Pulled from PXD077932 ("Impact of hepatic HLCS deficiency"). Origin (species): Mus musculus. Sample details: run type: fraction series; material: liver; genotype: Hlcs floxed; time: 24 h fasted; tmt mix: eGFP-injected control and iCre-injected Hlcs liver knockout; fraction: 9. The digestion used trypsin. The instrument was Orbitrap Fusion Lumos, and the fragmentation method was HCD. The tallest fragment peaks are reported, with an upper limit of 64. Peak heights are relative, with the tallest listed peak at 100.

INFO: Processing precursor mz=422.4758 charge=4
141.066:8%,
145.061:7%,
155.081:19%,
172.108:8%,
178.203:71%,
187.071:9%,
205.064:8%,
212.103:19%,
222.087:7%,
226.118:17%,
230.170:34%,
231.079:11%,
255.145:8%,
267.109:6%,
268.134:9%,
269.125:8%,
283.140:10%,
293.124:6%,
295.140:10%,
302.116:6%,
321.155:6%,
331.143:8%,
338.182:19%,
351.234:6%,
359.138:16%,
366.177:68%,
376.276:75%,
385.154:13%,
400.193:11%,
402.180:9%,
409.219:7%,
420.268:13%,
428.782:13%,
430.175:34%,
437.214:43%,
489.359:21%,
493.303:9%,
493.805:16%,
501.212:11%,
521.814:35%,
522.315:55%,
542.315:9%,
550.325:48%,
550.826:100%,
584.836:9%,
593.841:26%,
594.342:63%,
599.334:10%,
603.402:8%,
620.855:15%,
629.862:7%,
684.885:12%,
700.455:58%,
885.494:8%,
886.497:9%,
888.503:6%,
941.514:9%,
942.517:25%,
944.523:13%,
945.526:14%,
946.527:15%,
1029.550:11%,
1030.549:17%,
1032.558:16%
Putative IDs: {"M[Oxidation]GPGAASGGERPNLK[TMT6plex]": "95%", "MGP[Oxidation]GAASGGERPNLK[TMT6plex]": "5%"}
Positional isomers that this scan does not fully resolve.
Mods: oxidation on M1 and a TMT 6/10/11-plex tag on K15
Molecular formula: C67[13C]4H120N21[15N]O23S
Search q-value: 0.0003
Taxon: Mus musculus
Measured neutral mass: 1685.874 Da
Order taken from the database: M1-G2
Peak identities (best match): y1 (376.276); b5-CH4SO (366.177); y4 (700.455); y8^2 (550.325); b6-CH4SO (437.214); y7^2 (521.814); intact tag (230.170); b5 (430.175); y9^2 (593.841); y2 (489.359); int(GPG) (212.103); int(PGA) (226.118); b4 (359.138); y5^2 (428.782); y5-NH3^2 (420.268); int(GGER) (400.193); b6 (501.212); b4-CH4SO (295.140); int(GPGA) (283.140); y6^2 (493.303); a5 (402.180); y9-H2O^2 (584.836); y3 (603.402); b2 (205.064); b2-CH4SO (141.066); a4 (331.143); b3 (302.116)